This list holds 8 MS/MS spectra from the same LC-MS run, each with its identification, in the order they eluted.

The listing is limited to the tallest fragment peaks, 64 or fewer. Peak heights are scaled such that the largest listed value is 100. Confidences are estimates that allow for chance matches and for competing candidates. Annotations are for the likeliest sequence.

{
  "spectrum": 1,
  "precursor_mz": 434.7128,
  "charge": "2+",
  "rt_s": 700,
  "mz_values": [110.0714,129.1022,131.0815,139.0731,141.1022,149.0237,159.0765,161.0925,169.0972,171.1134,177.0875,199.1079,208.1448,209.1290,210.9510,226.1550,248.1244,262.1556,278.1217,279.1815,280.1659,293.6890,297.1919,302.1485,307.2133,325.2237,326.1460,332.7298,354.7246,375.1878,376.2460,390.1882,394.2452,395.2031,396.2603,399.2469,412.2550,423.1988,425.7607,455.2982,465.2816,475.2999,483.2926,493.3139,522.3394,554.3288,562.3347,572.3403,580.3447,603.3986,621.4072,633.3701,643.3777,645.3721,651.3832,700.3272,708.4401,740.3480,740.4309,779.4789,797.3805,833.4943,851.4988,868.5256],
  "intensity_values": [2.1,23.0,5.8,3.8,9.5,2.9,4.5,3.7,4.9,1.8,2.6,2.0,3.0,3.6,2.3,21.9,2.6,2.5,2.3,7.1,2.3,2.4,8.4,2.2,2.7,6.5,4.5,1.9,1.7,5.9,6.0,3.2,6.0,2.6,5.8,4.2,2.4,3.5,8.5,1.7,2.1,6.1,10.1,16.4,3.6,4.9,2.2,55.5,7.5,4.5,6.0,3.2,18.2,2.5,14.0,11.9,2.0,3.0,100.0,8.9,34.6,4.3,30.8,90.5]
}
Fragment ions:
110.0714	Imm-H
141.1022	a(2)
159.0765	y(2)-H2O
169.0972	b(2)
177.0875	y(2)
375.1878	y(4)
390.1882	b(8)²⁺
700.3272	y(7)
797.3805	y(8)
Best candidate: APSTHPTSA (fairly confident, 90%)
Bonds covered: 5 of 8
Probably mixed in: KPAPKVSAA [z=2] - y(2) 161.0925, b(2) 226.1550, y(3) 248.1244, b(3) 297.1919, b(4) 394.2452, b(5) 522.3394, y(6) 572.3403, b(6) 621.4072, y(7) 643.3777, b(7) 708.4401, y(8) 740.4309, b(8) 779.4789

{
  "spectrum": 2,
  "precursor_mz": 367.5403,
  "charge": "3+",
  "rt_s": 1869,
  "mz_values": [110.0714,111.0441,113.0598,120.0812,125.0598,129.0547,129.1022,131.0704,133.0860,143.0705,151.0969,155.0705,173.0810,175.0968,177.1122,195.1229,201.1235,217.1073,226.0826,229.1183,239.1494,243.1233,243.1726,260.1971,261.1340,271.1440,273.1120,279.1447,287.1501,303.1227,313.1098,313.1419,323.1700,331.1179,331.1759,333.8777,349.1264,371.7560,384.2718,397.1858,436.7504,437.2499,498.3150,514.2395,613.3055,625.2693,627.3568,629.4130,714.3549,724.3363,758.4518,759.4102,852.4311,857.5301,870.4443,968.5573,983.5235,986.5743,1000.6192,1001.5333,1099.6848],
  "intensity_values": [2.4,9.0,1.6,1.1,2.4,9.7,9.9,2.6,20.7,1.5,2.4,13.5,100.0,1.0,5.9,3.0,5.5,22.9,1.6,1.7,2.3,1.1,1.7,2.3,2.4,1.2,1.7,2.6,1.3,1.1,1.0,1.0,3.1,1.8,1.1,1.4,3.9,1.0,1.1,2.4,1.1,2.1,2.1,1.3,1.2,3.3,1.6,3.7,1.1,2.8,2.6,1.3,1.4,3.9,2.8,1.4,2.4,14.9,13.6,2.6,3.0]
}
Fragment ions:
201.1235	a(2)
229.1183	b(2)
243.1726	y(2)-NH3
260.1971	y(2)
436.7504	y(7)²⁺
629.4130	y(5)
724.3363	b(6)-H2O
758.4518	y(6)
983.5235	y(8)-H2O
1001.5333	y(8)
Best candidate: VENENRVKI (fairly confident, 90%)
Bonds covered: 5 of 8

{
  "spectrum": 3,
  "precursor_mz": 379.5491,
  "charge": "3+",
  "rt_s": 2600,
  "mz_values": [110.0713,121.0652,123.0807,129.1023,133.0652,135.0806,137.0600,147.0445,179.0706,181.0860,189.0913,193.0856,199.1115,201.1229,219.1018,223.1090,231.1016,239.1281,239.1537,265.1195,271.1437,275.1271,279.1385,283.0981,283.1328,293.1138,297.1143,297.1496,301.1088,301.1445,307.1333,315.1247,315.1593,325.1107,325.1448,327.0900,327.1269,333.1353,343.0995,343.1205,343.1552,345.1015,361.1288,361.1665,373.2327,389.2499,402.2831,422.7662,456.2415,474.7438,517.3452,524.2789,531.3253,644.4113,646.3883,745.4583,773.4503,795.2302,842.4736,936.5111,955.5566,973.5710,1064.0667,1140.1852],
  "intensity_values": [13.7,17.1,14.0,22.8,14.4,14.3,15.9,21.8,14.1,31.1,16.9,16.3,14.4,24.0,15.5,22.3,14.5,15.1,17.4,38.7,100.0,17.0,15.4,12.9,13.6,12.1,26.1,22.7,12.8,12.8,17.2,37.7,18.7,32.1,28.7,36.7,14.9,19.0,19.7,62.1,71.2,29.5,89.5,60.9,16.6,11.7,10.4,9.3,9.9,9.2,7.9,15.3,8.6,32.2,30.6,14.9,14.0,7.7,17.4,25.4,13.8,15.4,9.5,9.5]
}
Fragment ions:
265.1195	a(2)
293.1138	b(2)
373.2327	y(6)²⁺
389.2499	y(3)
422.7662	y(7)²⁺
517.3452	y(4)
646.3883	y(5)
745.4583	y(6)
955.5566	y(8)-H2O
973.5710	y(8)
Best candidate: YEVVEKTRI (fairly confident, 90%)
Bonds covered: 6 of 8
Probably mixed in: AEYELEKRV [z=3] - y(3) 402.2831, y(4) 531.3253, y(5) 644.4113, y(6) 773.4503, y(7) 936.5111

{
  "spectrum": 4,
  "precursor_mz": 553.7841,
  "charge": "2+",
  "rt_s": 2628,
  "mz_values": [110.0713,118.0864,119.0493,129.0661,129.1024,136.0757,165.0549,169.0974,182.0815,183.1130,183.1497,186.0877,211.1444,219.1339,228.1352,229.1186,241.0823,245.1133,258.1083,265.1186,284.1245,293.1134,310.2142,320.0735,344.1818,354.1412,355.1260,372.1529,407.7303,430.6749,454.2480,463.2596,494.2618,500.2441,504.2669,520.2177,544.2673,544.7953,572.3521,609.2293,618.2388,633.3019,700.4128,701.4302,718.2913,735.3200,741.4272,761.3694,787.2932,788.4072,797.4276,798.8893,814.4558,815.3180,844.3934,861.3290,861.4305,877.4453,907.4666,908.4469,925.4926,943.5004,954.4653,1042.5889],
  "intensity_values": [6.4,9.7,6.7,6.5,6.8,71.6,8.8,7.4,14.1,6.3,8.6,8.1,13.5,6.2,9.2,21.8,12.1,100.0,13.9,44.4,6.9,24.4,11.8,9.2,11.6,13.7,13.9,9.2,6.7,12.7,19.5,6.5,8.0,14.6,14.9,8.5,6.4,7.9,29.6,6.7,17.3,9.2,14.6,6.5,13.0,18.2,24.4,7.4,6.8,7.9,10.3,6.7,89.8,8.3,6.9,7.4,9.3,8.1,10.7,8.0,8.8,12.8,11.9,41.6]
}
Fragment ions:
118.0864	y(1)
136.0757	Imm-Y
228.1352	y(2)-H2O
229.1186	y(2)-NH3
265.1186	a(2)
293.1134	b(2)
354.1412	internal ENQ-H2O
372.1529	internal ENQ
407.7303	y(7)²⁺
572.3521	y(5)
700.4128	y(6)
797.4276	y(7)-NH3
814.4558	y(7)
844.3934	b(7)-NH3
861.4305	b(7)
925.4926	y(8)-H2O
943.5004	y(8)
Best candidate: YENQGRLQV (confident, 99%)
Bonds covered: 6 of 8

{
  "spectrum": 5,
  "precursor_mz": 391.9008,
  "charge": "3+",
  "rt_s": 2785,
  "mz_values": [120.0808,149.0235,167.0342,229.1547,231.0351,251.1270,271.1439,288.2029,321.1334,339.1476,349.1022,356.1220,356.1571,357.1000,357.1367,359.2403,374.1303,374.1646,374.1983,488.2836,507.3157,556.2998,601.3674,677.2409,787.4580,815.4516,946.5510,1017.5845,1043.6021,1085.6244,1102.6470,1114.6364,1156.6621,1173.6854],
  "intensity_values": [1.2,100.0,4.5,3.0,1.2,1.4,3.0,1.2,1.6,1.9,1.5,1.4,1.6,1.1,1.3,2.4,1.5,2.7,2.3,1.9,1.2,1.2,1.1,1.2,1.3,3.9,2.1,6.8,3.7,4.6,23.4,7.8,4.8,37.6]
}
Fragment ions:
359.2403	y(3)
488.2836	y(4)
556.2998	b(4)-NH3
601.3674	y(5)
787.4580	a(6)
815.4516	b(6)
1017.5845	y(8)
1173.6854	prec
Best candidate: RPRYLEIRA (fairly confident, 90%)
Bonds covered: 4 of 8

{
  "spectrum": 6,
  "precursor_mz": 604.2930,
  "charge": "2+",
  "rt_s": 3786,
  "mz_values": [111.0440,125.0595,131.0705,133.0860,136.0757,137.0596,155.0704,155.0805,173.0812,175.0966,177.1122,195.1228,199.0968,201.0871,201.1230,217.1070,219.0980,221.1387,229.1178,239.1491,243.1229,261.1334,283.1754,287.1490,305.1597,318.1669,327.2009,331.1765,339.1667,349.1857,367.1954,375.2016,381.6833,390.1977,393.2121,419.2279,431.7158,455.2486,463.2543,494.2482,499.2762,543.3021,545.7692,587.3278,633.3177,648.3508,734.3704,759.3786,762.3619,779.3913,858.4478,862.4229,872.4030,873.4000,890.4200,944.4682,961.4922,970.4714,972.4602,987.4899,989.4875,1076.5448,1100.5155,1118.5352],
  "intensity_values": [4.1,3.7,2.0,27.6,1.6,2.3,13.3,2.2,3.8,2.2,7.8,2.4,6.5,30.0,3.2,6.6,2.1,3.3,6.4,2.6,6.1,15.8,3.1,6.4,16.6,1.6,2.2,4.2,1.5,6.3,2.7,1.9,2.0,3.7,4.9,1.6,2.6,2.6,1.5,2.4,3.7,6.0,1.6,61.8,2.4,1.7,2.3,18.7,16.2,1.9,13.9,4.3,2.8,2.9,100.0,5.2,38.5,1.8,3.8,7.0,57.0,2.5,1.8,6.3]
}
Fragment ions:
201.0871	y(2)-H2O
201.1230	internal VE-CO
219.0980	y(2)
229.1178	internal VE
318.1669	y(3)
367.1954	b(3)-H2O
381.6833	b(6)²⁺
633.3177	b(5)
734.3704	a(6)
759.3786	internal PRFTEQ
762.3619	b(6)
862.4229	a(7)
872.4030	b(7)-H2O
873.4000	b(7)-NH3
890.4200	b(7)
961.4922	a(8)
972.4602	b(8)-NH3
989.4875	b(8)
1076.5448	y(9)
1100.5155	b(9)-H2O
1118.5352	b(9)
Best candidate: MPRFTEQVEA (confident, 99%)
Bonds covered: 6 of 9

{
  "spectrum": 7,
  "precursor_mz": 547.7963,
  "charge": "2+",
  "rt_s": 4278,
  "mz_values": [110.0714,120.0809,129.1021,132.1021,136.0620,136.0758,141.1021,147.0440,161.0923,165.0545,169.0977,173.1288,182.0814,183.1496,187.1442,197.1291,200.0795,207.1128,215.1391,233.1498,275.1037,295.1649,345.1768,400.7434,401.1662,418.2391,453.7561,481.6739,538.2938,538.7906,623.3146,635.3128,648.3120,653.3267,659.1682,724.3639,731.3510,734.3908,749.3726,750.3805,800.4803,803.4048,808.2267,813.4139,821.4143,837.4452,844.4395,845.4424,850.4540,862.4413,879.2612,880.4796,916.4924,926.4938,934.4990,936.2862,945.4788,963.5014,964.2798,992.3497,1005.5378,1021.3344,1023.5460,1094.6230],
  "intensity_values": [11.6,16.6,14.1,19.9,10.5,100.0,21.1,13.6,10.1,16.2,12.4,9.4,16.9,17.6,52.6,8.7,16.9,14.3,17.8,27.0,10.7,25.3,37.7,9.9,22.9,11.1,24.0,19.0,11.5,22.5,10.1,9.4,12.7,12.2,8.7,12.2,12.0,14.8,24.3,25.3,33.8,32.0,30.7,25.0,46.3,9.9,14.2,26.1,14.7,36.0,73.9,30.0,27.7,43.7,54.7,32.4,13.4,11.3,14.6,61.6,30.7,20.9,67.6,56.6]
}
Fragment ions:
110.0714	Imm-H
141.1021	a(2)
161.0923	y(2)
169.0977	b(2)
538.7906	prec-H2O²⁺
734.3908	b(7)
803.4048	b(8)-H2O
813.4139	y(8)
821.4143	b(8)
916.4924	b(9)-H2O
926.4938	y(9)
934.4990	b(9)
1005.5378	b(10)
1023.5460	y(10)
Best candidate: APLDSIHSLAA (confident, 99%)
Bonds covered: 7 of 10

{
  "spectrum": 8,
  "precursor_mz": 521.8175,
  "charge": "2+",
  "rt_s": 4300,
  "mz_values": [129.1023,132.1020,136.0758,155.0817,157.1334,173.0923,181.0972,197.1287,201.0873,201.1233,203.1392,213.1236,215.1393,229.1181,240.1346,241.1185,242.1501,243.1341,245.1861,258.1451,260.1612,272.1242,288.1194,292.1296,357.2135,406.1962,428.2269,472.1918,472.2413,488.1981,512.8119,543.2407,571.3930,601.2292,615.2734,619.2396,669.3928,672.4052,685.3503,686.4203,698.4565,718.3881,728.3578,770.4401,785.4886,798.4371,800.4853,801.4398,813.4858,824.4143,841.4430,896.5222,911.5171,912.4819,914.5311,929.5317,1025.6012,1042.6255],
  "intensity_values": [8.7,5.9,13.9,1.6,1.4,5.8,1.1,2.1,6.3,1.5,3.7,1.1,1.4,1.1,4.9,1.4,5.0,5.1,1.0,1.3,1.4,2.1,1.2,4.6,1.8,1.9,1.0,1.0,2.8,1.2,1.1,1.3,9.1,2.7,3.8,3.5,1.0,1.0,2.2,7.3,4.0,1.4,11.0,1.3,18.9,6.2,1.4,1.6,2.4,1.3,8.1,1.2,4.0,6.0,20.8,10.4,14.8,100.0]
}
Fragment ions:
132.1020	y(1)
240.1346	b(2)-H2O
241.1185	b(2)-NH3
258.1451	b(2)
272.1242	internal VDG
357.2135	b(3)
472.2413	b(4)
512.8119	prec-H2O²⁺
571.3930	y(5)
669.3928	y(6)-NH3
686.4203	y(6)
785.4886	y(7)
896.5222	y(8)-H2O
914.5311	y(8)
1042.6255	prec
Best candidate: KEVDGLLRI (fairly confident, 95%)
Bonds covered: 5 of 8

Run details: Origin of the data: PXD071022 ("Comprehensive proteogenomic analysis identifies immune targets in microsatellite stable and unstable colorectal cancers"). In terms of species, the sample is from Homo sapiens. A protease was not used on the sample before the peptides were measured. Instrument | Orbitrap Ascend.